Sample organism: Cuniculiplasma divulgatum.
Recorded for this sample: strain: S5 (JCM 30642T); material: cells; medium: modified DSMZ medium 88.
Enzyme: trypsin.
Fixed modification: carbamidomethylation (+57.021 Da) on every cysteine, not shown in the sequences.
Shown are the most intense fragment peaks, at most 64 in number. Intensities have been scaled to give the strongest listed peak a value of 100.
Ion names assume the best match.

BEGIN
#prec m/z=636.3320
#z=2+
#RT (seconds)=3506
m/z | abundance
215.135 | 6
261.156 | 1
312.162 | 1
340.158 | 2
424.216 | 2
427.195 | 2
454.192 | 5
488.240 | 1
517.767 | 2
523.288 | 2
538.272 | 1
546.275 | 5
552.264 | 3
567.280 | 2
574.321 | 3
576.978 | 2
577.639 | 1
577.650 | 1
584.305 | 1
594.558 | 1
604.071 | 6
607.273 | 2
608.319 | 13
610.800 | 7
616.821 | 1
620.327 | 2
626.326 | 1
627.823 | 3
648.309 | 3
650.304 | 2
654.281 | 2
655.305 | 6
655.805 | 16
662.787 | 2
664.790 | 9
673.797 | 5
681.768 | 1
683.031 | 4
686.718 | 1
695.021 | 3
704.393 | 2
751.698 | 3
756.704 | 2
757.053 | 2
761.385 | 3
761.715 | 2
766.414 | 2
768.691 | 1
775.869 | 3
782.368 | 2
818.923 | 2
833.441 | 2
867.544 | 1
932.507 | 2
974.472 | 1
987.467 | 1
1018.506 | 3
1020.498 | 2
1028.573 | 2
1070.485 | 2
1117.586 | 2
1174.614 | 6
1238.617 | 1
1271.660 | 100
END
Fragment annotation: 704.39 (y6+), 833.44 (y7+ +E), 932.51 (y8+ +V), 1117.59 (y11+ +GGA), 1174.61 (y12+ +G), 340.16 (b5+), 655.31 (b8+ +VES), 627.82 (prec-NH3++), 1271.66 (prec+)
First choice: PGGGAVESELSLR, strong
Mass error: -1.8 ppm | Taxon: Cuniculiplasma divulgatum | Measured neutral mass: 1270.649 Da | Peptide ends: one end was not made by the enzyme